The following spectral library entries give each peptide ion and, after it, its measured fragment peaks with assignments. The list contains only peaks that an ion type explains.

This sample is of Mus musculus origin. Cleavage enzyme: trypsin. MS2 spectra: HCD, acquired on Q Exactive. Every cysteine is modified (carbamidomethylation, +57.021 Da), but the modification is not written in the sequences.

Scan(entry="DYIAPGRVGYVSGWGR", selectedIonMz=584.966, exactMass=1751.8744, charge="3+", m_z=[136.076,157.134,159.092,175.120,185.130,226.120,251.103,279.098,392.182,463.220,475.243,562.274,597.313,630.333,637.329,645.840,661.340,672.360,672.851,681.358,737.901,881.421,980.498], abundance=[121,35,15,41,12,30,678,384,137,21,26,69,39,21,63,999,19,38,55,947,577,31,35], label=["immonium Y","int(IA-CO)","immonium W","y1","int(IA)","int(APG)","a2","b2","b3","b4","y4","y5","y11^2","int(PGRVGY)","y12-NH3^2","y12^2","y6","y13-H2O^2","y13-NH3^2","y13^2","y14^2","y8","y9"])
Estimated probability: 0.99

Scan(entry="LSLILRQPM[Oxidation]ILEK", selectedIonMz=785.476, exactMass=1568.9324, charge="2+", m_z=[129.103,130.087,147.113,201.124,258.146,276.156,296.197,314.206,389.240,427.294,534.815,591.358,696.478,746.410,753.476,824.538,1181.703,1230.798,1294.800], abundance=[366,165,321,43,165,138,61,32,65,34,107,31,38,32,999,57,44,47,46], label=["y1-H2O","y1-NH3","y1","b2","y2-H2O","y2","b3-H2O","b3","y3","b4","b9^2","b10^2","b6","y6","prec-CH4SO^2","b7","b10","b11-CH4SO","b11"])
Estimated probability: 0.99